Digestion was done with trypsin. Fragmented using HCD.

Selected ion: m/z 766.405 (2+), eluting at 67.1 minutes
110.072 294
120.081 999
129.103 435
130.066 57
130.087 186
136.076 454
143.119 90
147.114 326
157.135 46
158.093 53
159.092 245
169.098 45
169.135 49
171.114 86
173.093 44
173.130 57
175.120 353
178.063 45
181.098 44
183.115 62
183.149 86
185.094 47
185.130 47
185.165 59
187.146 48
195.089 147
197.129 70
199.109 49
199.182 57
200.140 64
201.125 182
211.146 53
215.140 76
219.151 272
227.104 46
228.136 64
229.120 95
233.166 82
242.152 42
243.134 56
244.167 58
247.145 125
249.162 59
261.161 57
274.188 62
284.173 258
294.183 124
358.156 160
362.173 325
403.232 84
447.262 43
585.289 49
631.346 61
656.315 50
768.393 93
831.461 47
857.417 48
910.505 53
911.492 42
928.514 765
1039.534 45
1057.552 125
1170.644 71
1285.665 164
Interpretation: FVDLEPTVIDEVR, 99%
Chemical formula: C69H110N16O23
Precursor neutral mass: 1530.795 Da
Specificity: one end was not made by the enzyme
Stretches of unproven order: F1-V2, T7-V8, I9-D10
Matched peaks:
110.072 294 ?
120.081 999 imm(F)
129.103 435 ?
130.066 57 ?
130.087 186 ?
136.076 454 ?
143.119 90 ?
147.114 326 ?
157.135 46 ?
158.093 53 y(1)-NH3
159.092 245 ?
169.098 45 ?
169.135 49 ?
171.114 86 PT-CO internal
173.093 44 ?
173.130 57 TV-CO internal
175.120 353 y(1)
178.063 45 ?
181.098 44 PT-H2O internal
183.115 62 TV-H2O internal
183.149 86 ?
185.094 47 ?
185.130 47 ?
185.165 59 ?
187.146 48 ?
195.089 147 ?
197.129 70 ?
199.109 49 PT internal
199.182 57 ?
200.140 64 ?
201.125 182 TV internal
211.146 53 ?
215.140 76 LE-CO internal
219.151 272 a(2)
227.104 46 EP internal
228.136 64 ?
229.120 95 DL internal
233.166 82 ?
242.152 42 ?
243.134 56 LE internal
244.167 58 ?
247.145 125 b(2)
249.162 59 ?
261.161 57 ?
274.188 62 y(2)
284.173 258 ?
294.183 124 ?
358.156 160 ?
362.173 325 b(3)
403.232 84 y(3)
447.262 43 ?
585.289 49 ?
631.346 61 y(5)
656.315 50 ?
768.393 93 ?
831.461 47 y(7)
857.417 48 ?
910.505 53 y(8)-H2O
911.492 42 y(8)-NH3
928.514 765 y(8)
1039.534 45 ?
1057.552 125 y(9)
1170.644 71 y(10)
1285.665 164 y(11)